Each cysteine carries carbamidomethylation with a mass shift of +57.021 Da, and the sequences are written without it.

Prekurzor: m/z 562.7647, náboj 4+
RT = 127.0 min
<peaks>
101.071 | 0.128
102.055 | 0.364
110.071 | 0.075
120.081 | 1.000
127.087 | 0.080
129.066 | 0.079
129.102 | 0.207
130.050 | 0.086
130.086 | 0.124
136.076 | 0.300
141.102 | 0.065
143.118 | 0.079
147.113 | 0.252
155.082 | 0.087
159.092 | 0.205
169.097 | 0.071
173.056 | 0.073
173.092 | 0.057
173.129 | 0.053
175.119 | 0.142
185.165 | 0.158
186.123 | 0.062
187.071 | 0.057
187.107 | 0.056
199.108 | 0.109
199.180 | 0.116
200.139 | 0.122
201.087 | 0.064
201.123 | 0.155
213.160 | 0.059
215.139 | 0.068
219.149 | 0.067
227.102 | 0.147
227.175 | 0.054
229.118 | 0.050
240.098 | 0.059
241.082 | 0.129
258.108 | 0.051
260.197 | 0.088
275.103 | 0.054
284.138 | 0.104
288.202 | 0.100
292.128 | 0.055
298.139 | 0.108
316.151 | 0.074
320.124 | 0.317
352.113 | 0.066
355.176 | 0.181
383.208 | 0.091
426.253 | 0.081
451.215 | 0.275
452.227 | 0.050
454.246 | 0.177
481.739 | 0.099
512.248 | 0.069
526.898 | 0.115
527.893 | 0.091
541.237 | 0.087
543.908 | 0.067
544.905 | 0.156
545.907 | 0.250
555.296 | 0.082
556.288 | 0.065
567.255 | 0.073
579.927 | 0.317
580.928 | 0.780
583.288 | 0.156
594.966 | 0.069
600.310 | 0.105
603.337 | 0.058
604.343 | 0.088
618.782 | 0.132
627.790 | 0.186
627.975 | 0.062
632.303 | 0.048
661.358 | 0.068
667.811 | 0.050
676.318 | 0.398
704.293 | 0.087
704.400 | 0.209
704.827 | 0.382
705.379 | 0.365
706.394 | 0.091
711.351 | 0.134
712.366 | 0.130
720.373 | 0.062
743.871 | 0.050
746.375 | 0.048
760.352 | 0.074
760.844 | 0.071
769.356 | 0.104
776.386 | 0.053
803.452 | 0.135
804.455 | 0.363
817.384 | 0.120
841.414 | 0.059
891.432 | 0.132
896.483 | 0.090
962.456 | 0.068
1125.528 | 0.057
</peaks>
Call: APWVEQEGPEYWDRETQK
Conf.: 99%
Modified residues: none; Calculated mass: 2247.0233 Da; Precursor error: +2.9 ppm; From protein: HLA class I histocompatibility antigen, C alpha chain (HLA-C, P10321); Protein positions: 73-90; Precursor neutral mass: 2247.030 Da
Ions assigned: 101.071 immonium Q | 102.055 immonium E | 129.102 y1-H2O+ | 130.086 y1-NH3+ | 136.076 immonium Y | 141.102 a2+ | 147.113 y1+ | 159.092 immonium W | 169.097 b2+ | 355.176 b3+ | 383.208 int(PWV) | 426.253 a4+ | 451.215 y10+++ | 454.246 b4+ | 481.739 y7++ | 512.248 int(PWVE) | 555.296 a5+ | 583.288 b5+ | 618.782 y9-H2O++ | 627.790 y9++ | 661.358 y5+ | 667.811 y10-NH3++ | 676.318 y10++ | 704.827 y11++ | 711.351 b6+ | 760.352 y12-H2O++ | 760.844 y12-NH3++ | 769.356 y12++ | 776.386 y6+ | 962.456 y7+ | 1125.528 y8+

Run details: The biological material was derived from Homo sapiens. Sample conditions: material: colorectal tissue, microdissected cells (FFPE); clinical group: cancer. Digestion protease: trypsin. Fragmentation mode: HCD.